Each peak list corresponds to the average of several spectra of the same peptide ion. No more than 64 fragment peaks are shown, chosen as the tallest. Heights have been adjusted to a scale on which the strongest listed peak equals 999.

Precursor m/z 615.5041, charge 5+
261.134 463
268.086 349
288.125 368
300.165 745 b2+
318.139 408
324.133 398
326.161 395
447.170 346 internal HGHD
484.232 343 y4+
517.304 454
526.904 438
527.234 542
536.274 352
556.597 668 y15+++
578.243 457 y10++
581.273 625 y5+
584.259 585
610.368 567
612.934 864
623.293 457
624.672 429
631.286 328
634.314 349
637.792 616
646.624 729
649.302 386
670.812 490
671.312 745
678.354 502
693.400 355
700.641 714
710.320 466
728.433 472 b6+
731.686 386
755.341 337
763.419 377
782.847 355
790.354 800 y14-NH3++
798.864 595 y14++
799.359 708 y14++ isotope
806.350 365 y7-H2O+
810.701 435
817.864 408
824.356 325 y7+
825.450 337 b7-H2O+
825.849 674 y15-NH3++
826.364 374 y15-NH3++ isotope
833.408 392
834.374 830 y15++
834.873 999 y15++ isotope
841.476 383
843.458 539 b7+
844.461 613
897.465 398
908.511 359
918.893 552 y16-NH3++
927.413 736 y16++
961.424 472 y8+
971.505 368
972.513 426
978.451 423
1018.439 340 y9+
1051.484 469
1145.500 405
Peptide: LWLLTTDIYTWAEQLAHGHDQPGHDR
Estimated confidence: 0.90
Lower-ranked matches: n/a
PTMs: none
Molecular formula: C139H201N39O41
Explained intensity: 39%
Bond coverage: 12 of 25
Stretches of unproven order: L1-W2, L3-T6, I8-T10, E13-A16, D20-Q21, G23-R26

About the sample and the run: Sample: Zea mays. Frag. method: CID.